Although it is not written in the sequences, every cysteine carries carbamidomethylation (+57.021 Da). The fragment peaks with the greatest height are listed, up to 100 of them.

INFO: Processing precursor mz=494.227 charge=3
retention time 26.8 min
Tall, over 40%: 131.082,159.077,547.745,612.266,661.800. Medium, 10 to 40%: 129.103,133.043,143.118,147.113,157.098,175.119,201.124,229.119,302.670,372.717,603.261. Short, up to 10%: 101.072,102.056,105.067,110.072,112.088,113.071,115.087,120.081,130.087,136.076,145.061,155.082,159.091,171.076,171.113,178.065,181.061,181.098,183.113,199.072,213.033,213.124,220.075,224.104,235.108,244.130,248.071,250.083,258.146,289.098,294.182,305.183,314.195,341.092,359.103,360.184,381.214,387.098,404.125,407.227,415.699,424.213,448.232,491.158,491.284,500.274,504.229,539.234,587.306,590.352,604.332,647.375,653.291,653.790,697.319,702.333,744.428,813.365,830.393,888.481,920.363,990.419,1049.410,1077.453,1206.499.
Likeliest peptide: SAVESCQDSWRR
Estimated probability: 99%
Calculated mass: 1479.6525 Da; Explained intensity: 74%; Cleavages seen: 9 of 11; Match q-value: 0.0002
Assignments: 101.072 Q immonium, 102.056 E immonium, 112.088 R-NH3 immonium, 131.082 a2, 133.043 C(cam) immonium, 143.118 int. AV-CO, 159.077 b2, 159.091 W immonium, 171.113 int. AV, 175.119 y1, 201.124 int. VE-CO, 220.075 int. SC-CO, 229.119 int. VE, 248.071 int. SC, 258.146 b3, 289.098 int. CQ, 302.670 y4²⁺, 314.195 y2-NH3, 360.184 y5²⁺, 404.125 int. CQD, 415.699 y6-NH3²⁺, 424.213 y6²⁺, 491.158 int. SCQD, 500.274 y3-NH3, 504.229 y7²⁺, 539.234 y8-NH3²⁺, 547.745 y8²⁺, 587.306 y4-NH3, 603.261 y9-H2O²⁺, 604.332 y4, 612.266 y9²⁺, 653.291 y10-NH3²⁺, 653.790 y10-NH3²⁺ M+1, 661.800 y10²⁺, 697.319 y11²⁺, 702.333 y5-NH3, 830.393 y6-NH3, 990.419 y7-NH3, 1077.453 y8-NH3, 1206.499 y9-NH3

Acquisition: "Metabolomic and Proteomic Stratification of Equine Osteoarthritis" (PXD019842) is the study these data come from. The analysed material came from Equus caballus. Synovial fluid from horses with varying osteoarthritis severity was analysed by label-free proteomics, both native and after ProteoMiner depletion. The study aims to find protein markers that stratify osteoarthritis severity. enzyme=trypsin. MS used: Q Exactive.